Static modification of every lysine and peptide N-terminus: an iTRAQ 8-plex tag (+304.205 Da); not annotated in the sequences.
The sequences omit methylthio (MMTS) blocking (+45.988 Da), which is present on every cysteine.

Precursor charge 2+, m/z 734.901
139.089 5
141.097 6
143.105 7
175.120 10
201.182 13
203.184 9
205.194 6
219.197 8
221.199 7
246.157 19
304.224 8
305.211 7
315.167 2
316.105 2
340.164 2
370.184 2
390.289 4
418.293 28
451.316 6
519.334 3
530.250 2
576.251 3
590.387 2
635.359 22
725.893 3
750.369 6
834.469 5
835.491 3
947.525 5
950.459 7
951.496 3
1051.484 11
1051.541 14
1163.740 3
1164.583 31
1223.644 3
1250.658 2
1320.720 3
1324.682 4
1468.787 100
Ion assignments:
- 1468.79: precursor
- 418.29: b(1)
- 635.36: y(5)
- 246.16: y(2)
- 175.12: y(1)
- 950.46: y(8)
- 305.21: intact tag
- 750.37: y(6)
- 947.53: b(6)
- 725.89: precursor-H2O++
- 1223.64: b(8)
- 590.39: b(3)
First choice: LTAEDLFEAR (secure)
Modified residues: only the fixed ones | Chemical formula: C58[13C]7H105N16[15N]O21 | Calculated mass: 1467.7876 Da | Protein: Plectin (PLEC, Q15149) | Observed mass: 1467.787 Da | Order not fixed by the main ion series: F7-E8

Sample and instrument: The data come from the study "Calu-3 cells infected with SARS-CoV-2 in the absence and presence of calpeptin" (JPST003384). The sample originates from Homo sapiens. The proteins had been digested by trypsin. Run on TripleTOF 5600.